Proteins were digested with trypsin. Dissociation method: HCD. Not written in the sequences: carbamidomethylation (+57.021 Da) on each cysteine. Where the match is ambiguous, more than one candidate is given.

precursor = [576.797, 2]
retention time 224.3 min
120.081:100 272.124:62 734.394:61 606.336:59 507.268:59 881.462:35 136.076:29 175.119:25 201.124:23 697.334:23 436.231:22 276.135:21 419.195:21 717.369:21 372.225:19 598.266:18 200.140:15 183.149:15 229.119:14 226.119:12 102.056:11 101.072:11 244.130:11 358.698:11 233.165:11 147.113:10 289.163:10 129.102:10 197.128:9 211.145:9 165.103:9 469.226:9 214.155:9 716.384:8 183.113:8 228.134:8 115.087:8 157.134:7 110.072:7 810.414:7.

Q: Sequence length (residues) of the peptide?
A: The peptide is 9 residues long.

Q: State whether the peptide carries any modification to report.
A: Yes. Modification list: carbamylation on the N-terminus.

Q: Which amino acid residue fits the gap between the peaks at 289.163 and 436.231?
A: The gap amounts to 147.068; the matching residue is phenylalanine (F) at residue mass 147.068.

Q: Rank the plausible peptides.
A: {"[Carbamyl]-DLFQVAFNR": 0.99}

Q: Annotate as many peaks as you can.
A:
Imm-F: 120.081
b2: 272.124
y6: 734.394
y5: 606.336
y4: 507.268
y7: 881.462
y1: 175.119
y3: 436.231
int(FQ): 276.135
b3: 419.195
int(QV-CO): 200.140
Imm-Q: 101.072
a2: 244.130
y2: 289.163
int(QV): 228.134